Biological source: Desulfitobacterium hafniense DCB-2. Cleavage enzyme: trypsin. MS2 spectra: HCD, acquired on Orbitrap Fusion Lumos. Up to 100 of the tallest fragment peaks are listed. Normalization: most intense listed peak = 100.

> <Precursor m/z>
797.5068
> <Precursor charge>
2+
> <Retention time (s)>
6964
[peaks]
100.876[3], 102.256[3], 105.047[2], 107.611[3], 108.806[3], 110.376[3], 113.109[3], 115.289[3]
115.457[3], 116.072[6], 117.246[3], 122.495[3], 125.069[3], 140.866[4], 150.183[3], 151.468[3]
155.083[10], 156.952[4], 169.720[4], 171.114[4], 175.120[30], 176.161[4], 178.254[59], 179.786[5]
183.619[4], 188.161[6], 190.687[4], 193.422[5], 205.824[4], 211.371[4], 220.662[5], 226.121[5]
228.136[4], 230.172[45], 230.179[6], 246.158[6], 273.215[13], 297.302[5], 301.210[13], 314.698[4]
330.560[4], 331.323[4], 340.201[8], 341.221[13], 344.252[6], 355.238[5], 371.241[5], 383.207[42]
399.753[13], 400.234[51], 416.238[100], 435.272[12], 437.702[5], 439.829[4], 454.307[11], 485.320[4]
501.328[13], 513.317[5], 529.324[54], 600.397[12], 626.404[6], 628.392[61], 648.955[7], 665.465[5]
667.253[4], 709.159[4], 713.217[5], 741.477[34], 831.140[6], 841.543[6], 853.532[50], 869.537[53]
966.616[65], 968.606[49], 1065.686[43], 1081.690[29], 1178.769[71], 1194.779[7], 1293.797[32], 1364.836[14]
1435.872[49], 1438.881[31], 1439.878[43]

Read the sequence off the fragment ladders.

Given a precursor m/z of 797.5068 and a charge of 2+, the neutral mass equals 1592.999 Da.

y ladder from the C-terminus, baseline water + proton = 19.018:
y1 175.120: +156.102 = R
y2 246.158: +71.038 = A
y4 400.234: +154.076 = a gap that may be G + P (this step gives no order)
y5 513.317: +113.083 = L/I
y6 626.404: +113.087 = L/I
y(n) 853.532: +227.128 = a gap that may be A + R, or L/I + N, or Q + V (this step gives no order)
y(n) 966.616: +113.084 = L/I
y(n) 1065.686: +99.070 = V
y(n) 1178.769: +113.083 = L/I
y(n) 1293.797: +115.028 = D
MH+ - last y ion: 300.21 = A with the terminal +229.16

b ions, from the N-terminus, starting at a proton (1.007):
b1 301.210: +300.203 = A with the terminal +229.16
b2 416.238: +115.028 = D
b3 529.324: +113.086 = L/I
b4 628.392: +99.068 = V
b5 741.477: +113.085 = L/I
b(n) 869.537: +128.060 = a gap that may be Q, or A + G (this step gives no order)
b(n) 968.606: +99.069 = V
b(n) 1081.690: +113.084 = L/I
b(n) 1194.779: +113.089 = L/I

Result: (tmt)-ADLVL[128.060 Da]VLL[154.076 Da]AR, incomplete where a mass is shown. Mass does not tell L from I, so L stands for either.

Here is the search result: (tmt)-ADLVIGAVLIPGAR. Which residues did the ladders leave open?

Gap 128.060 -> GA (128.059)
Gap 154.076 -> PG (154.074)
The peptide's calculated mass is 1592.982 Da.

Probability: 99%
Matched peaks: {"155.083": "int. PG", "171.114": "int. IG", "175.120": "y1", "226.121": "int. PGA", "228.136": "int. GAV", "230.172": "cleaved tag", "246.158": "y2", "273.215": "a1", "301.210": "b1", "341.221": "int. VIGA", "383.207": "y4-NH3", "400.234": "y4", "416.238": "b2", "501.328": "a3", "513.317": "y5", "529.324": "b3", "600.397": "a4", "626.404": "y6", "628.392": "b4", "741.477": "b5", "841.543": "a7", "853.532": "y9", "869.537": "b7", "966.616": "y10", "968.606": "b8", "1065.686": "y11", "1081.690": "b9", "1178.769": "y12", "1194.779": "b10", "1293.797": "y13"}